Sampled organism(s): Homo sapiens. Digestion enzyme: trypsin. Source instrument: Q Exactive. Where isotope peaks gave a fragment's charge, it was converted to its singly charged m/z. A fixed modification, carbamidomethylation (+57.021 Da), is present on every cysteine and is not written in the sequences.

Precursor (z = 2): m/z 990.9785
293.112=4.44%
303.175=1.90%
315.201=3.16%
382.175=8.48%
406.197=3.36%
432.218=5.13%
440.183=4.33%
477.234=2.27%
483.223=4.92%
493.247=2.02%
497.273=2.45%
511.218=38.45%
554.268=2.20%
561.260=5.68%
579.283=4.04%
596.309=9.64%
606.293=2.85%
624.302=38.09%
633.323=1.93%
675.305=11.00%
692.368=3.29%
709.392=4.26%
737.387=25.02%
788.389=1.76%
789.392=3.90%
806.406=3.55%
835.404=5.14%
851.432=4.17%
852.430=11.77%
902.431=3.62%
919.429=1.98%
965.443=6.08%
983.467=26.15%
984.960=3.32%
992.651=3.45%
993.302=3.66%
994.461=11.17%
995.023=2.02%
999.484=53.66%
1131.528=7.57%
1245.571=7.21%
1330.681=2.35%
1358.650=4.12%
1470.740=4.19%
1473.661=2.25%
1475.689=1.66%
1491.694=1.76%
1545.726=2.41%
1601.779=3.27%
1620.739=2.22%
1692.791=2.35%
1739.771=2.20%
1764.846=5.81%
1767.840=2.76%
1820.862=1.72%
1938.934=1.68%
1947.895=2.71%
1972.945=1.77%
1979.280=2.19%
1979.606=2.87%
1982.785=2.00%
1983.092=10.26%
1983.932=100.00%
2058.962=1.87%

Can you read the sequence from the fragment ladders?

The neutral mass is 1979.942 Da for the 2+ precursor at m/z 990.9785.

From a start of water plus a proton (19.018), the y ions read from the C-terminal end:
y2 303.175: +284.157 = possibly Q + R
y3 432.218: +129.043 = E
y4 561.260: +129.042 = E
y5 675.305: +114.045 = N
y6 788.389: +113.084 = L/I
y7 902.431: +114.042 = N
y8 999.484: +97.053 = P
y? 1470.740: +471.256 = a gap, left open
MH+ - last y ion: 510.21 = a gap, left open

b ladder from the N-terminus, baseline proton = 1.007:
b? 382.175: +381.168 = a gap, left open
b? 511.218: +129.043 = E
b? 624.302: +113.084 = L/I
b? 737.387: +113.085 = L/I
b? 851.432: +114.045 = N

b 851.432 plus y 999.484 differs from the neutral mass plus two protons by 131.04 = M

From these steps alone: [381.168]ELLNMPNLNEE[284.157]. L = Leu or Ile.

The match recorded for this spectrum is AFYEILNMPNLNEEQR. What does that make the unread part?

- AFY: calculated 381.169, observed 381.168
- QR: calculated 284.160, observed 284.157
Calculated mass 1979.941 Da; observed 1979.942 Da.

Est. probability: 0.99
Marked peaks: 293.112 int(YE) | 303.175 y2 | 382.175 b3 | 406.197 int(YEI) | 432.218 y3 | 440.183 int(FYE) | 483.223 a4 | 511.218 b4 | 561.260 y4 | 596.309 a5 | 606.293 b5-H2O | 624.302 b5 | 675.305 y5 | 709.392 a6 | 737.387 b6 | 788.389 y6 | 851.432 b7 | 902.431 y7 | 965.443 b8-NH3 | 999.484 y8 | 1470.740 y12